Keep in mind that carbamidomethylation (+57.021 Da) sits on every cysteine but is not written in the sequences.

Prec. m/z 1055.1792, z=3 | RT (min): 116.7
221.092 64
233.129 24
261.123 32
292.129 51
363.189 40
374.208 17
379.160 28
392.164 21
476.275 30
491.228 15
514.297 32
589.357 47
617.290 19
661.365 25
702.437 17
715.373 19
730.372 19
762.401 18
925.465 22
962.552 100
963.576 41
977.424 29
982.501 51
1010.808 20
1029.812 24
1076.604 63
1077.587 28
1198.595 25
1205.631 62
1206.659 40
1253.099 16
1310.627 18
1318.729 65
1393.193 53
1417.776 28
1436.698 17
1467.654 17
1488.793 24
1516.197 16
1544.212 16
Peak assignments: 363.19: y3 +TDK; 476.28: y4 +I; 589.36: y5 +L; 702.44: y6 +I; 962.55: y8 +PY; 1076.60: y9 +N; 1205.63: y10 +E; 1318.73: y11 +L; 1417.78: y12 +V; 1393.19: y24++; 1436.70: y25++ +S; 221.09: b2 +GY; 292.13: b3 +A; 379.16: b4 +S; 233.13: internal PY-CO; 261.12: internal PY; 374.21: internal PYI; 392.16: internal PYM
Match: GYASPYMVTDSDKMEAVLENPYILITDK - 0.90
Elemental formula: C141H219N31O47S2; Matched intensity: 59%; Backbone bonds with an ion: 12 of 27; Protein match: Chaperonin GroEL (groEL, A0ABM5LTA9); Position in protein: 196-223; Taxon: Bacillus atrophaeus

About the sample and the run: The sample originates from Bacillus atrophaeus ATCC 9372. Shotgun proteomics was used to catalogue the proteome of Bacillus atrophaeus spores, a biological indicator used to test decontamination procedures. Four spore protein samples were analysed. Enzyme used for proteolysis: trypsin. Source instrument: Q Exactive HF.